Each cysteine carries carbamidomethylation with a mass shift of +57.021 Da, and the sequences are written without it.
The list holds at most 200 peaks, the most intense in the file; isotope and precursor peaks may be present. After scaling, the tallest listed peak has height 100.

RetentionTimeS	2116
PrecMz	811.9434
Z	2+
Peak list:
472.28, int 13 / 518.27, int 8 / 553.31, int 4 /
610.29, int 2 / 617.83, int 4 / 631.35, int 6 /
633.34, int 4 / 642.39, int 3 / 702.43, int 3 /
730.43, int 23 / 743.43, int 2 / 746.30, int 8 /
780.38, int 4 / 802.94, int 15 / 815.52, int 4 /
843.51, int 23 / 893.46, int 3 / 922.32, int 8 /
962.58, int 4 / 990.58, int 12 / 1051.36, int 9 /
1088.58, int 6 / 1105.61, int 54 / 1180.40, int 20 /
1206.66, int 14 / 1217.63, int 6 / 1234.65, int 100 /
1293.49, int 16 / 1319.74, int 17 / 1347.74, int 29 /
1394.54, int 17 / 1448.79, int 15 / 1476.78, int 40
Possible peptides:
  RPYTLVLFDEIEK | very strong, 99%
Theoretical neutral mass: 1621.8716 Da
Mass error: +0.4 ppm
Cleavages seen: 10 of 12
Neutral mass: 1621.872 Da
Residues the ladder does not order: R1-Y3
Assigned peaks:
m/z 518.27: b4
m/z 553.31: b9++
m/z 617.83: b10++
m/z 631.35: b5
m/z 702.43: a6
m/z 730.43: b6
m/z 780.38: y6
m/z 802.94: parent-H2O++
m/z 815.52: a7
m/z 843.51: b7
m/z 893.46: y7
m/z 962.58: a8
m/z 990.58: b8
m/z 1088.58: b9-NH3
m/z 1105.61: b9
m/z 1206.66: y10
m/z 1217.63: b10-NH3
m/z 1234.65: b10
m/z 1319.74: a11
m/z 1347.74: b11
m/z 1448.79: a12
m/z 1476.78: b12

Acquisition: Sample organism: Arabidopsis thaliana. Sample conditions: material: rosette leaf, StrepTactin affinity eluate. Peptides were produced with trypsin as the protease. The experiment used Q Exactive as its mass spectrometer.